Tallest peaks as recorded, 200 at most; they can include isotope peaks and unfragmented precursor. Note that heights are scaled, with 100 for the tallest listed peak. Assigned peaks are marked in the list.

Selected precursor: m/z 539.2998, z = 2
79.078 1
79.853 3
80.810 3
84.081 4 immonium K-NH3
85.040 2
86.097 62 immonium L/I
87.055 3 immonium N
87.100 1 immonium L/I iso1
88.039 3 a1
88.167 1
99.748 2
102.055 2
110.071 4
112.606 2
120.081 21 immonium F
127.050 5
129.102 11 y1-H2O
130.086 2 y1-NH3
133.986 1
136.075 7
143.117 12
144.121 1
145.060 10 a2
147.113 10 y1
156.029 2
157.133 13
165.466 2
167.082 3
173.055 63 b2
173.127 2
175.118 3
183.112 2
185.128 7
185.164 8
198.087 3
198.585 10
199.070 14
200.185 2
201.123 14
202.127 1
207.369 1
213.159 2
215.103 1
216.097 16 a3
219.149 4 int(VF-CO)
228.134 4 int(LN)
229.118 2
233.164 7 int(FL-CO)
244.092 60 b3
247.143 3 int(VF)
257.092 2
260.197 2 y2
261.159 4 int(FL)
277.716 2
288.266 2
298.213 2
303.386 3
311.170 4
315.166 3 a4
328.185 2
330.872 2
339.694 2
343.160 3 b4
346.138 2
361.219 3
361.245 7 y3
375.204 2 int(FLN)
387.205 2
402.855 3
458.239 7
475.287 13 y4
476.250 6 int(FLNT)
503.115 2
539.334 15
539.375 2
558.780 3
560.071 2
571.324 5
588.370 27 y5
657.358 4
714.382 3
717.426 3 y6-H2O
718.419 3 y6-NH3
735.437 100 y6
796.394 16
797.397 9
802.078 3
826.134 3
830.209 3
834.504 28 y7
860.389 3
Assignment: DGAVFLNTLK [99%]
PTMs: none | Molecular formula: C49H80N12O15 | Error: -1.4 ppm | Observed mass: 1076.585 Da

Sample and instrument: Taxonomy: Schistosoma mansoni. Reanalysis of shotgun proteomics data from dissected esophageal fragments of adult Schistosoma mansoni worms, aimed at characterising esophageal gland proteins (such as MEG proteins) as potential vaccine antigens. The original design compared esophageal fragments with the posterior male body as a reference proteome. Sample details: material: esophageal fragment of adult worm; time: adult, 45 days after mouse infection. The digestion used trypsin. Source instrument: Q Exactive HF.